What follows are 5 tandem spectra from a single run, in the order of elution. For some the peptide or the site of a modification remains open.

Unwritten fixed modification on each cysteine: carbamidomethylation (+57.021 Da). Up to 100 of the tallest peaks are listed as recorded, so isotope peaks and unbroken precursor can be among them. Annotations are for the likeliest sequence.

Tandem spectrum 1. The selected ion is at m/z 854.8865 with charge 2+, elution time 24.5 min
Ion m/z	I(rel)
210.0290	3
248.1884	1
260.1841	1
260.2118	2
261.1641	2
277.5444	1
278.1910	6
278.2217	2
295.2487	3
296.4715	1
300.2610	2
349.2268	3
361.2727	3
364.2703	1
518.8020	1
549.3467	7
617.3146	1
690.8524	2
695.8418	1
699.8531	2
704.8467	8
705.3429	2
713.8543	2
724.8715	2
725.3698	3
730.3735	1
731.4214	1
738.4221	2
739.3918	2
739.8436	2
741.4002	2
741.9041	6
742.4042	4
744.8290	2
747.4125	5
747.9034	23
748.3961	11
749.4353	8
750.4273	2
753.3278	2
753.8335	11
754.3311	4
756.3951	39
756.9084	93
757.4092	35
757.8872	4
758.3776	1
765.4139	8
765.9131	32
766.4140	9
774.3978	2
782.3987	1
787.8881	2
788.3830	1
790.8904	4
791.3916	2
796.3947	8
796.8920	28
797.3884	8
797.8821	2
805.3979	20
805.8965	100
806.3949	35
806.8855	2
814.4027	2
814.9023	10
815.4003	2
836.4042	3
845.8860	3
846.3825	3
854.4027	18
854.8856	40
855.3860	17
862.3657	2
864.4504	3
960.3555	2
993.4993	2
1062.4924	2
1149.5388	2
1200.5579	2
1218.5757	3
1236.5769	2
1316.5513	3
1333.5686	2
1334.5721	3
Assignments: {"805.8965": "prec-98^2", "854.8856": "prec^2", "806.3949": "prec-98^2 isotope", "855.3860": "prec^2 isotope", "749.4353": "y7", "549.3467": "y5", "278.1910": "y2", "845.8860": "prec-18^2", "864.4504": "y8", "295.2487": "b2", "349.2268": "y3", "846.3825": "prec-18^2 isotope", "1316.5513": "y12-98", "739.8436": "y13-98^2", "960.3555": "b7", "1149.5388": "y11-98", "278.2217": "b2-17", "993.4993": "y9", "261.1641": "y2-17", "862.3657": "b7-98", "364.2703": "b3-98", "731.4214": "y7-18", "260.1841": "y2-18"}
Likeliest peptide: K[Label:2H(4)]R[Label:13C(6)]S[Phospho]SS[Phospho]EDAESLAPR[Label:13C(6)]
How sure: 45%
Alternative assignments: K[Label:2H(4)]R[Label:13C(6)]S[Phospho]S[Phospho]SEDAESLAPR[Label:13C(6)] - 45%; K[Label:2H(4)]R[Label:13C(6)]SS[Phospho]S[Phospho]EDAESLAPR[Label:13C(6)] - 5%
Protein match: La-related protein 7 (LARP7, Q4G0J3); Neutral mass: 1707.758 Da

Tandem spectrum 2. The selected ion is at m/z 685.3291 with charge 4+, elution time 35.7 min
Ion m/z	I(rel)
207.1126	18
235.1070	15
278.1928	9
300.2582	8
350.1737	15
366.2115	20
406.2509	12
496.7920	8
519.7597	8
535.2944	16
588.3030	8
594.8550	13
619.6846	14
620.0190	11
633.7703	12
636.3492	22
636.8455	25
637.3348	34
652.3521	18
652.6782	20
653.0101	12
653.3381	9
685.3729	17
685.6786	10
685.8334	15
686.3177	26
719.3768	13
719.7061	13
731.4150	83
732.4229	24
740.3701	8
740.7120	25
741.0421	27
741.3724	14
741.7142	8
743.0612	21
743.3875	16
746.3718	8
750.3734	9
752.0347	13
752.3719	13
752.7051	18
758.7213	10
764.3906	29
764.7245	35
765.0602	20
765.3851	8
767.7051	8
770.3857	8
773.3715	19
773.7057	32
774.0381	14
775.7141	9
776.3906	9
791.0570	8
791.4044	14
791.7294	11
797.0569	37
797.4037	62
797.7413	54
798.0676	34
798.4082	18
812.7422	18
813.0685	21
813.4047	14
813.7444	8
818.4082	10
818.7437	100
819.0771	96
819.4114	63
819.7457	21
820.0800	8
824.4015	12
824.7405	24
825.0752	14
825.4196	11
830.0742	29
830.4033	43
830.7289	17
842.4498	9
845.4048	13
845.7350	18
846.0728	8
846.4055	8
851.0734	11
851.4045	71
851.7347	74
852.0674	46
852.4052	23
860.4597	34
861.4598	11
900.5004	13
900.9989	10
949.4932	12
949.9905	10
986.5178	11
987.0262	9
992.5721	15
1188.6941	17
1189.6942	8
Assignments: {"731.4150": "y6", "851.7347": "y21^3 isotope", "851.4045": "y21^3", "852.0674": "y21^3 2nd isotope", "797.0569": "y20^3", "860.4597": "y7", "773.7057": "y19^3 isotope", "732.4229": "y6 isotope", "852.4052": "y21^3 3rd isotope", "366.2115": "y6^2", "773.3715": "y19^3", "1188.6941": "y10", "535.2944": "y4", "350.1737": "b3", "992.5721": "y8", "774.0381": "y19^3 2nd isotope", "594.8550": "y10^2", "900.5004": "y15-98^2", "406.2509": "y3", "949.4932": "y15^2", "861.4598": "y7 isotope", "986.5178": "y17-98^2", "949.9905": "y15^2 isotope", "900.9989": "y15-98^2 isotope", "278.1928": "y2", "987.0262": "y17-98^2 isotope", "842.4498": "y7-18", "496.7920": "y8^2", "1189.6942": "y10 isotope"}
Likeliest peptide: SVYATM[Oxidation]GDHENR[Label:13C(6)]S[Phospho]PVK[Label:2H(4)]EPVEQPR[Label:13C(6)]
How sure: 99%
Precursor mass error: +0.0 ppm; Protein match: Msx2-interacting protein (SPEN, Q96T58); Neutral mass: 2737.287 Da

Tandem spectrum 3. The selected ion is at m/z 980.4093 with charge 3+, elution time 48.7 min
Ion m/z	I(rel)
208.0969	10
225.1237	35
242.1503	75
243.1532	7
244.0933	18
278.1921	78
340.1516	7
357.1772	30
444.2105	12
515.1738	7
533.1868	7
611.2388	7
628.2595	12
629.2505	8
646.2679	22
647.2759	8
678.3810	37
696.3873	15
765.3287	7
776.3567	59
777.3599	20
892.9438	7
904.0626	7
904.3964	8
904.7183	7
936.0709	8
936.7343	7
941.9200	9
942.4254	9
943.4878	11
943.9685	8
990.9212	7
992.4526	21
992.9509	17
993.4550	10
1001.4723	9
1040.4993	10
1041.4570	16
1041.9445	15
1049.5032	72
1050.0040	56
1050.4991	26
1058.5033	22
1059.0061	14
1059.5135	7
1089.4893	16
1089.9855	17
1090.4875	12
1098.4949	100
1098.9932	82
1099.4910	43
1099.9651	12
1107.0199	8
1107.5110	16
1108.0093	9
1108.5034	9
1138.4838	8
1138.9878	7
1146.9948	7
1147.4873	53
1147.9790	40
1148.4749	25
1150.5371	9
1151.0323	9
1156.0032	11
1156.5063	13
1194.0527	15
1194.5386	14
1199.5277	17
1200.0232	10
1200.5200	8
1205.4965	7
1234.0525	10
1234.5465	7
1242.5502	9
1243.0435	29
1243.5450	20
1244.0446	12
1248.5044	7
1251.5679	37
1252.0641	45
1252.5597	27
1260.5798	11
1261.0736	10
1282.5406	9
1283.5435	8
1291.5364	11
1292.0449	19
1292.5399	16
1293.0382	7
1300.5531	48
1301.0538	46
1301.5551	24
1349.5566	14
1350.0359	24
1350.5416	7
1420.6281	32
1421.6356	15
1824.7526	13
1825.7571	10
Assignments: {"1098.4949": "y20-98^2", "1098.9932": "y20-98^2 isotope", "278.1921": "y2", "242.1503": "b2", "776.3567": "y6", "1147.4873": "y20^2", "1300.5531": "y24-98^2", "1301.0538": "y24-98^2 isotope", "1099.4910": "y20-98^2 2nd isotope", "1147.9790": "y20^2 isotope", "678.3810": "y6-98", "225.1237": "b2-17", "357.1772": "b3", "1243.0435": "y23-98^2", "1148.4749": "y20^2 2nd isotope", "1301.5551": "y24-98^2 2nd isotope", "646.2679": "b6", "992.4526": "y18-98^2", "1243.5450": "y23-98^2 isotope", "777.3599": "y6 isotope", "1292.0449": "y23^2", "244.0933": "int(QD)", "1199.5277": "y22-98^2", "992.9509": "y18-98^2 isotope", "1041.4570": "y18^2", "1292.5399": "y23^2 isotope", "1349.5566": "y24^2", "1156.5063": "y21-98^2 isotope", "444.2105": "b4", "628.2595": "b6-18", "1244.0446": "y23-98^2 2nd isotope", "1156.0032": "y21-98^2", "1200.0232": "y22-98^2 isotope", "993.4550": "y18-98^2 2nd isotope", "941.9200": "y17-98^2", "942.4254": "y17-98^2 isotope", "1282.5406": "b24-98^2", "1138.4838": "y20-18^2", "647.2759": "b6 isotope", "1200.5200": "y22-98^2 2nd isotope", "629.2505": "b6-17", "1138.9878": "y20-18^2 isotope", "1248.5044": "y22^2", "1293.0382": "y23^2 2nd isotope", "340.1516": "y5^2", "990.9212": "y17^2", "243.1532": "b2 isotope"}
Likeliest peptide: LQDSSDPDTGSEEEGSSR[Label:13C(6)]LS[Phospho]PPHS[Phospho]PR[Label:13C(6)]
How sure: 85%
Precursor mass error: +0.1 ppm; Protein match: Rho guanine nucleotide exchange factor 2 (ARHGEF2, Q92974); Neutral mass: 2938.206 Da

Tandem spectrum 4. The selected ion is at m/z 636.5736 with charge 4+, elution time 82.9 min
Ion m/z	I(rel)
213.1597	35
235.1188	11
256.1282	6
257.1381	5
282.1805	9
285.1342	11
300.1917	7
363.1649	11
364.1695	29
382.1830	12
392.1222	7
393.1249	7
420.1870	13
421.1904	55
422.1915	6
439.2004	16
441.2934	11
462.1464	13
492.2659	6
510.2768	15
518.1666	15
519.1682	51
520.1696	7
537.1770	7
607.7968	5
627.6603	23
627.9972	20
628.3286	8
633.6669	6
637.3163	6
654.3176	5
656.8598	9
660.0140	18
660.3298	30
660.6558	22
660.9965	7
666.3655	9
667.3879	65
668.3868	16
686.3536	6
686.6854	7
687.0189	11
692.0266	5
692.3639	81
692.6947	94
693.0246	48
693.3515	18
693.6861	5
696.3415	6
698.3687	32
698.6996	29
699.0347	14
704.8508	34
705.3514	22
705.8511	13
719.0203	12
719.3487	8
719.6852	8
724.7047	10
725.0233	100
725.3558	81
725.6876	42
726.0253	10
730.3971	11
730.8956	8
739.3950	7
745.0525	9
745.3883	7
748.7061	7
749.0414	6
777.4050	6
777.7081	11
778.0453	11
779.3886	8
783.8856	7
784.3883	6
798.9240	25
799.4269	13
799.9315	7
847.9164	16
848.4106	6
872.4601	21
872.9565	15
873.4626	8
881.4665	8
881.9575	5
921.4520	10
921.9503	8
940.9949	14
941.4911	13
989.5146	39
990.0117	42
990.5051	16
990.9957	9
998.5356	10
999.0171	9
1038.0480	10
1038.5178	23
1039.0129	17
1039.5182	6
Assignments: {"725.0233": "y17^3", "725.3558": "y17^3 isotope", "667.3879": "y5", "990.0117": "y16-98^2 isotope", "725.6876": "y17^3 2nd isotope", "989.5146": "y16-98^2", "213.1597": "b2", "660.3298": "y15^3", "798.9240": "y13-98^2", "1038.5178": "y16^2", "872.4601": "y14-98^2", "1039.0129": "y16^2 isotope", "668.3868": "y5 isotope", "847.9164": "y13^2", "990.5051": "y16-98^2 2nd isotope", "872.9565": "y14-98^2 isotope", "940.9949": "y15-98^2", "799.4269": "y13-98^2 isotope", "941.4911": "y15-98^2 isotope", "730.3971": "y12-98^2", "778.0453": "y19^3 isotope", "777.7081": "y19^3", "441.2934": "y3", "726.0253": "y17^3 3rd isotope", "921.4520": "y14^2", "1038.0480": "y17-98^2", "282.1805": "b3-18", "656.8598": "y11-98^2", "779.3886": "y12^2", "730.8956": "y12-98^2 isotope", "921.9503": "y14^2 isotope", "873.4626": "y14-98^2 2nd isotope", "799.9315": "y13-98^2 2nd isotope", "748.7061": "y18^3", "300.1917": "b3", "749.0414": "y18^3 isotope", "256.1282": "int(SAP)", "848.4106": "y13^2 isotope", "1039.5182": "y16^2 2nd isotope"}
Likeliest peptide: VLSAPPHFHFGQTNR[Label:13C(6)]T[Phospho]PEFLR[Label:13C(6)]
How sure: 80%
Alternative assignments: VLSAPPHFHFGQT[Phospho]NR[Label:13C(6)]TPEFLR[Label:13C(6)] - 15%
Protein match: Elongation factor 1-gamma (EEF1G, P26641); Neutral mass: 2542.265 Da

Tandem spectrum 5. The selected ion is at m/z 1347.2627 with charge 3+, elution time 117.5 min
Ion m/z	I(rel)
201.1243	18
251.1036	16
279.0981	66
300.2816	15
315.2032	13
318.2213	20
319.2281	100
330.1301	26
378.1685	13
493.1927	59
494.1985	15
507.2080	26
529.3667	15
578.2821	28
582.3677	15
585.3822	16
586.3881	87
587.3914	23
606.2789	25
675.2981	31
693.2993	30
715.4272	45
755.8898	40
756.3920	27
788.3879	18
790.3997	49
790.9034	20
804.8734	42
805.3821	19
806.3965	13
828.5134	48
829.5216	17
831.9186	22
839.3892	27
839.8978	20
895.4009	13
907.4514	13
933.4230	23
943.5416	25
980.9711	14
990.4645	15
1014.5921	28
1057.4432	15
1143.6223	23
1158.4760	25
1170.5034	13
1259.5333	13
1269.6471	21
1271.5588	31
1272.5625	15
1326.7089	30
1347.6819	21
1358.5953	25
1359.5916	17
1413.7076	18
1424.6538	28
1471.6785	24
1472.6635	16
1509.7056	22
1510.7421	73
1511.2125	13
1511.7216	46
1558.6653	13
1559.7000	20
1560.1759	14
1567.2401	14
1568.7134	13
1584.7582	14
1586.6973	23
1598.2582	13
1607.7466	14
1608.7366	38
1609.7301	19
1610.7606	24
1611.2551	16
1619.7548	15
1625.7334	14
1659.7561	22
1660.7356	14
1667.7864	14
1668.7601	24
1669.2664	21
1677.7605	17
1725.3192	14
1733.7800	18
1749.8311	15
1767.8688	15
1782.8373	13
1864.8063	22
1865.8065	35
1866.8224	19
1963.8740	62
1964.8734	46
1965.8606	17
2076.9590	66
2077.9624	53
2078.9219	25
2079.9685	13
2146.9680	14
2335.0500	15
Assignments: {"319.2281": "y3", "586.3881": "y6", "1510.7421": "y16-98", "2076.9590": "b18", "279.0981": "b2", "1963.8740": "b17", "493.1927": "b4", "2077.9624": "b18 isotope", "828.5134": "y8", "1964.8734": "b17 isotope", "1511.7216": "y15", "715.4272": "y7", "804.8734": "y16^2", "755.8898": "y16-98^2", "1608.7366": "y16", "1865.8065": "b16 isotope", "675.2981": "b6-18", "1271.5588": "y24-17^2", "1326.7089": "y14-98", "693.2993": "b6", "578.2821": "a5", "1424.6538": "y14", "1014.5921": "y10", "756.3920": "y16-98^2 isotope", "839.3892": "y17-98^2", "330.1301": "int(DVD)", "943.5416": "y9", "606.2789": "b5", "1668.7601": "y32-98^2", "1143.6223": "y11", "587.3914": "y6 isotope", "933.4230": "y19-98^2", "1864.8063": "b16", "1269.6471": "y13-98", "1669.2664": "y32-98^2 isotope", "839.8978": "y17-98^2 isotope", "805.3821": "y16^2 isotope", "1866.8224": "b16 2nd isotope", "1609.7301": "y16 isotope", "1413.7076": "y15-98", "201.1243": "int(LS)", "1733.7800": "b15", "788.3879": "b7-18", "1965.8606": "b17 2nd isotope", "1677.7605": "y17-98", "829.5216": "y8 isotope", "251.1036": "a2", "529.3667": "y5", "990.4645": "b9-18", "494.1985": "b4 isotope", "1725.3192": "y33-98^2", "1558.6653": "y29-17^2", "1782.8373": "y34-98^2", "806.3965": "b7", "378.1685": "b3", "907.4514": "b8"}
Likeliest peptide: YDVDLSLTTQDTEHDMVISTS[Phospho]PSGGS[Phospho]EADIEGPLPAK[Label:2H(4)]
How sure: 90%
Precursor mass error: +3.5 ppm; Protein match: Protein SON (SON, P18583); Neutral mass: 4038.766 Da

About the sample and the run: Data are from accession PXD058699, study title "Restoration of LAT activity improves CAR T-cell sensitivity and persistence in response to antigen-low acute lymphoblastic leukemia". The sample was obtained from Homo sapiens. The study asks why CD22BBz CAR T-cells respond poorly to antigen-low leukemia, using SILAC phosphoproteomics. CD22BBz CAR Jurkat cells were co-incubated for 15 minutes with NALM6 cells expressing wild-type or low CD22. Heavy and light CAR-Jurkat cells were mixed per replicate, with label-flip in two of four replicates. Sample conditions: strain: Jurkat (CD22BBz CAR clone) co-incubated with NALM6; material: cells; time: 15 min co-incubation; extract: phosphopeptides (TiO2 and Fe-NTA enrichment); fraction: high pH fraction 5. The peptides result from digestion with trypsin. Recorded with HCD fragmentation (instrument: Q Exactive HF-X).